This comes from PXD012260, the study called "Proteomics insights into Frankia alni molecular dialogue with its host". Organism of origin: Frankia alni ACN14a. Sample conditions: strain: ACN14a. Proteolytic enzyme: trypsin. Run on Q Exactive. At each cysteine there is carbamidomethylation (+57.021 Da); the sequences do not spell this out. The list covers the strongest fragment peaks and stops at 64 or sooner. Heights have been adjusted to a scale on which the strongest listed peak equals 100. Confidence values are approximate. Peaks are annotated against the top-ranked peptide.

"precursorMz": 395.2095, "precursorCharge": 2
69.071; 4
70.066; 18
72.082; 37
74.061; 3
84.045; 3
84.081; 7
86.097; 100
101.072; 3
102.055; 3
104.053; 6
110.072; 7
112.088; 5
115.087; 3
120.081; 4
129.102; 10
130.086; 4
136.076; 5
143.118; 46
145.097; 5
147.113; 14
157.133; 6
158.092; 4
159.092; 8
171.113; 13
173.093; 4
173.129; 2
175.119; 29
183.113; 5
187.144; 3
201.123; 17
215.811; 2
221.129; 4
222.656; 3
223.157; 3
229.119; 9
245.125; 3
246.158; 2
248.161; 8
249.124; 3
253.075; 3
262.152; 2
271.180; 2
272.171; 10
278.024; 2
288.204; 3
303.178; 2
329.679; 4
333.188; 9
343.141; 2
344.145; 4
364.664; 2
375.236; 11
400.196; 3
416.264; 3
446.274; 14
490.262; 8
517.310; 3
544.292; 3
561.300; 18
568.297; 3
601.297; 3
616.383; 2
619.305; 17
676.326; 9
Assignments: [(175.119, "y1"), (262.152, "y2"), (333.188, "y3"), (446.274, "y4"), (561.300, "y5"), (676.326, "y6"), (229.119, "b2"), (344.145, "b3"), (158.092, "y1-NH3"), (245.125, "y2-NH3"), (201.123, "a2"), (86.097, "Imm-L/I"), (112.088, "Imm-R-NH3")]
Putative peptide: IDDLASR
How sure: 0.75
Other contenders: LDDLASR, probability 0.15; LDDIASR, probability 0.05
The I/L forms fit the peaks equally well.